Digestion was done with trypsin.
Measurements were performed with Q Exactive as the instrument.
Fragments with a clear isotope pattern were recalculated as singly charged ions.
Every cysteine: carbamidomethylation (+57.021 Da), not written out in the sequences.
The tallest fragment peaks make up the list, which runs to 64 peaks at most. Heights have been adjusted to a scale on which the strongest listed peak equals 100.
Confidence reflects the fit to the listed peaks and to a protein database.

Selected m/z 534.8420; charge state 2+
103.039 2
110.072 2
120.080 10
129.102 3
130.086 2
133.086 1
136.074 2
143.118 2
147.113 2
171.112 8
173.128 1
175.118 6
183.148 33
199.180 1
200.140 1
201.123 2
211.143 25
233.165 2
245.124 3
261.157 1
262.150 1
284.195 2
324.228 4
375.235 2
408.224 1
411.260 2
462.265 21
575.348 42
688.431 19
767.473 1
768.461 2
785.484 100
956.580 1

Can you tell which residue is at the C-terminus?
R, arginine.

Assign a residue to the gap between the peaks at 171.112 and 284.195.
Difference 113.083, in line with leucine or isoleucine (L/I) (residue mass 113.084).

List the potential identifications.
LGIPLISISR, 99%

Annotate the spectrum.
a2	143.118
b2	171.112
internal IS-CO	173.128
y1	175.118
internal IP-CO	183.148
internal IS	201.123
internal IP	211.143
y2-NH3	245.124
y2	262.150
b3	284.195
internal IPL	324.228
y3	375.235
internal PLIS	411.260
y4	462.265
y5	575.348
y6	688.431
y7-H2O	767.473
y7-NH3	768.461
y7	785.484

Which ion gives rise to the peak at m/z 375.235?
m/z 375.235 represents y3, namely the last 3 residues (ISR), charge 1+.

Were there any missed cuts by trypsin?
Missed cleavages: none.

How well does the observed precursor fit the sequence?
The calculated value is m/z 534.8424, and the resulting error is -0.8 ppm.